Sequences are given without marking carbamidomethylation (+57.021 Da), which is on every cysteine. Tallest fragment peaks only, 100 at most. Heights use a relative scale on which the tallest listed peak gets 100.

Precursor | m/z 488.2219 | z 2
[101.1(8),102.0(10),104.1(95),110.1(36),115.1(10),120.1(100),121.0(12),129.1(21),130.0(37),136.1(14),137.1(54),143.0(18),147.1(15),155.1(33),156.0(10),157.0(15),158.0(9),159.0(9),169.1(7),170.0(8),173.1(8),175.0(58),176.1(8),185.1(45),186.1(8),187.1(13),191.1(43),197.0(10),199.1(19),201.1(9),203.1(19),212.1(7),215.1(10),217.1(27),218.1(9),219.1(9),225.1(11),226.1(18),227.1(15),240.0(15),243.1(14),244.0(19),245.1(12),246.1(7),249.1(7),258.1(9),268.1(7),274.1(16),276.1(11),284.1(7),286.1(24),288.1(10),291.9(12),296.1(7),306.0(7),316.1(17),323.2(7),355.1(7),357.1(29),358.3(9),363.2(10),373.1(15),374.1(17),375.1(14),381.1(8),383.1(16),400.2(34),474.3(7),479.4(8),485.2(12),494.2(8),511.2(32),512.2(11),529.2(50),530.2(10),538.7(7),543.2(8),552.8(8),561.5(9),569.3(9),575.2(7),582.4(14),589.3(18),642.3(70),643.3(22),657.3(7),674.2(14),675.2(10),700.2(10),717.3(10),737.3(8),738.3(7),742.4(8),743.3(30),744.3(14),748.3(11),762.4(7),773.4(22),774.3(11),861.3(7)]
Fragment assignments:
155.1,y1 +K[+8.0142]
286.1,y2 +M
400.2,y3 +N
529.2,y4 +E
642.3,y5 +I
773.4,y6 +M
203.1,b2 +DS
137.1,y1-H2O
268.1,y2-H2O
383.1,y3-NH3
185.1,b2-H2O
316.1,b3-H2O
175.0,a2
306.0,a3
104.1,immonium M
530.2,y4 isotope
643.3,y5 isotope
774.3,y6 isotope
Proposed sequence: DSMIENMK[+8.0142]
Assignment confidence: near certain, 99%
Mods: a heavy SILAC label on K8
Chemical formula: C32[13C]6H66N8[15N]2O15S2
Calculated monoisotopic mass: 974.4293 Da
Mass error: -0.0 ppm
Matched intensity: 35%
Bonds covered: 6 of 7
Order not shown by the fragments: D1-S2

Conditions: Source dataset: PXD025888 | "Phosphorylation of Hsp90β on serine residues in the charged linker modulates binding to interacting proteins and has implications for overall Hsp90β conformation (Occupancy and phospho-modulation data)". Origin (species): Homo sapiens. Data were collected on Orbitrap Fusion. Fragment masses are of low resolution, good to about 0.5 m/z.